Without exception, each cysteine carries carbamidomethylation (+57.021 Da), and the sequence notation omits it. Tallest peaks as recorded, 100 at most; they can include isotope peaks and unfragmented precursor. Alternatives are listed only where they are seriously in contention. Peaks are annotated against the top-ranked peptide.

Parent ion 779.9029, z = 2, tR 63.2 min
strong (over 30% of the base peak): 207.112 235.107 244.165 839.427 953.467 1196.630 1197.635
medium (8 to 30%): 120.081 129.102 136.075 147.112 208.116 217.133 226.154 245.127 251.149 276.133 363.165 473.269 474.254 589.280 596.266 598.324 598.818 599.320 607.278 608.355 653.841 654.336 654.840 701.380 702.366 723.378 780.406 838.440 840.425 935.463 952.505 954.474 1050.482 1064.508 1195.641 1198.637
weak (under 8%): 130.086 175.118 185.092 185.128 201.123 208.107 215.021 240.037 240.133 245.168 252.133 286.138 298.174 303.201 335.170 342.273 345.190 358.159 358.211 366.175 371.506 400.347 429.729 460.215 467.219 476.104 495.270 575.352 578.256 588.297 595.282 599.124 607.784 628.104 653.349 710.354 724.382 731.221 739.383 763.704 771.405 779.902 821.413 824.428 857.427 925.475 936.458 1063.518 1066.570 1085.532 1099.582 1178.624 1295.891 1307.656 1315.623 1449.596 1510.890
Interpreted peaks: 147.112: y1, 244.165: y2, 474.254: y4, 589.280: y5, 702.366: y6, 839.427: y7, 952.505: y8, 1099.582: y9, 1196.630: y10, 598.818: y10(2+), 235.107: b2, 363.165: b3, 460.215: b4, 607.278: b5, 857.427: b7, 1085.532: b9, 1315.623: b11, 129.102: y1-H2O, 130.086: y1-NH3, 226.154: y2-H2O, 821.413: y7-H2O, 1178.624: y10-H2O, 1307.656: y11-NH3, 653.841: y11-H2O(2+), 207.112: a2, 335.170: a3, 217.133: PF-CO internal, 245.127: PF internal, 251.149: IH internal, 276.133: FQ internal, 358.211: PFI internal, 366.175: HLD internal, 467.219: HLDT internal, 495.270: PFIH internal, 608.355: PFIHL internal, 723.378: PFIHLD internal, 120.081: imm. F, 208.116: a2 iso1, 245.168: y2 iso1, 599.320: y10(2+) iso1, 724.382: PFIHLD internal iso1, 840.425: y7 iso1, 1197.635: y10 iso1, 1198.637: y10 iso2
Candidates, best first:
1) SFQPFIHLDTQ[Deamidated]PK (confidence 98%)
Modified residues: deamidation on Q11
Chemical formula: C73H107N17O21
Monoisotopic mass: 1557.7827 Da
Error: +5.5 ppm
Cleavages seen: 10 of 12
Protein: Dolichyl-diphosphooligosaccharide--protein glycosyltransferase subunit OST5 (OST5, Q92316)
Species: Saccharomyces cerevisiae
Precursor neutral mass: 1557.791 Da
Order not fixed by the main ion series: S1-F2, T10-Q11

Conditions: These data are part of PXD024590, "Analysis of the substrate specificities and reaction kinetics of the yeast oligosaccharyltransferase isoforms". The sample analysed here came from Saccharomyces cerevisiae. Immunopurified OST complexes (Ost4-1D4 tag) digested by FASP with trypsin; for site occupancy, peptides deglycosylated with EndoH; C18 ZipTip desalting; nanoLC C18 on Q Exactive, HCD data-dependent MS/MS (400–2000 m/z for occupancy, 800–2000 m/z for glycoprofiling). Recorded for this sample: strain: BY4742 derivative; material: purified oligosaccharyltransferase complex; genotype: OST3 complex only (ost6 deletion, OST3 overexpression, OST4-1D4 tag); extract: tryptic peptides, EndoH deglycosylated. Proteolytic enzyme: trypsin. The mass spectrometer used was Q Exactive, with HCD as the fragmentation method.